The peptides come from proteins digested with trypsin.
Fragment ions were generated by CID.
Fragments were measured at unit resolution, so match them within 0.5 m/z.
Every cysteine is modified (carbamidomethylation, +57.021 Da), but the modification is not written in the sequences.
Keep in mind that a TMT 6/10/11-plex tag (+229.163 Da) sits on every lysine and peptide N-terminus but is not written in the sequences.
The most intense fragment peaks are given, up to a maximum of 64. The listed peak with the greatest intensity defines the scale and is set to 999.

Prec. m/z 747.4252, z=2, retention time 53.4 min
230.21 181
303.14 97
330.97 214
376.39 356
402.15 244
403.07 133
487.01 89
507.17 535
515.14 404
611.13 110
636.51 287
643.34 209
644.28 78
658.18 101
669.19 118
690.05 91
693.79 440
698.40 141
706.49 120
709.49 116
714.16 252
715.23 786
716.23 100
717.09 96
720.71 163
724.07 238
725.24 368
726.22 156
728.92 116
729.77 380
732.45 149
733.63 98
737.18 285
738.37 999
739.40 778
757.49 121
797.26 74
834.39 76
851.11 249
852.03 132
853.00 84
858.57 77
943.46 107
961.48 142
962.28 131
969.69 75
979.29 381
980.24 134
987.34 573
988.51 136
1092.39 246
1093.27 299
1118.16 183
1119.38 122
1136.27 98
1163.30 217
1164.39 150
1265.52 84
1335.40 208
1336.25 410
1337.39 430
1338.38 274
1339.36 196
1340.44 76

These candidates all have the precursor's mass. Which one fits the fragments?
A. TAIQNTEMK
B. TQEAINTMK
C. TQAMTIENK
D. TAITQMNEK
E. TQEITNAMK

Candidate A.

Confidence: 99%
Peak annotations:
m/z 738.37: prec-H2O(2+)
m/z 987.34: b7
m/z 507.17: y2
m/z 515.14: b3
m/z 979.29: y6
m/z 737.18: y4
m/z 851.11: y5
m/z 1092.39: y7
m/z 402.15: b2
m/z 1163.30: y8
m/z 330.97: b1
m/z 643.34: b4
m/z 1164.39: y8 13C
m/z 988.51: b7 13C
m/z 980.24: y6 13C
m/z 852.03: y5 13C
m/z 303.14: a1
m/z 487.01: a3
m/z 644.28: b4 13C
m/z 858.57: b6
m/z 834.39: y5-NH3